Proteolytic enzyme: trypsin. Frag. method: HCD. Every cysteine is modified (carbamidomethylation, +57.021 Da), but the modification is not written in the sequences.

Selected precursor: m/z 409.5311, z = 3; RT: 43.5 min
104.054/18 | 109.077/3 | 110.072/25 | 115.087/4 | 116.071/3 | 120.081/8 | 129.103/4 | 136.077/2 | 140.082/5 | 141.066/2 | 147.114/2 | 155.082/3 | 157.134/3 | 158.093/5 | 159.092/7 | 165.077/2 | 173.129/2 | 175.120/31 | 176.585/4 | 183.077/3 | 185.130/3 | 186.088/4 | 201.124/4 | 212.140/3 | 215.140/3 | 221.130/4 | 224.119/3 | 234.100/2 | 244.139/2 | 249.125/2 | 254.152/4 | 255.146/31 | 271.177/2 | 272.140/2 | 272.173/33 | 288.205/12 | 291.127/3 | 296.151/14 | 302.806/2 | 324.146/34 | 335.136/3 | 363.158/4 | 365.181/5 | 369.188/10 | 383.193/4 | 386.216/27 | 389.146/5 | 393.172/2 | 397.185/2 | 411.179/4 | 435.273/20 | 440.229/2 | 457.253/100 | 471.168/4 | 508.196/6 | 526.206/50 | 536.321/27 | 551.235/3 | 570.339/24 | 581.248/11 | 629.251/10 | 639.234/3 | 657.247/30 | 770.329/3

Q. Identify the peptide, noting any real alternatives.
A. HWSDMLANPR
Chance of being right: 0.99
Next best: nothing close

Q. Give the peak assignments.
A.
175.120 y1
272.173 y2
386.216 y3
457.253 y4
570.339 y5
324.146 b2
411.179 b3
526.206 b4
657.247 b5
770.329 b6
158.093 y1-17
255.146 y2-17
369.188 y3-17
440.229 y4-17
393.172 b3-18
508.196 b4-18
639.234 b5-18
296.151 a2
629.251 a5
157.134 int. LA-28
185.130 int. LA
186.088 int. AN
389.146 int. WSD
104.054 immonium M
110.072 immonium H
159.092 immonium W

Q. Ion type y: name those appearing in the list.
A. y1, y2, y3, y4 and y5.

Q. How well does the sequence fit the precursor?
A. Error in ppm: +4.3 (calculated m/z 409.5294).

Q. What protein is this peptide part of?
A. Synaptotagmin-1 (Syt1, P46096, Mus musculus), residues 389 to 398 (other genes whose proteins hold it: 3).

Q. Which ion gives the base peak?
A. Peak at m/z 457.253, assigned y4: the last 4 residues (ANPR), charge 1+.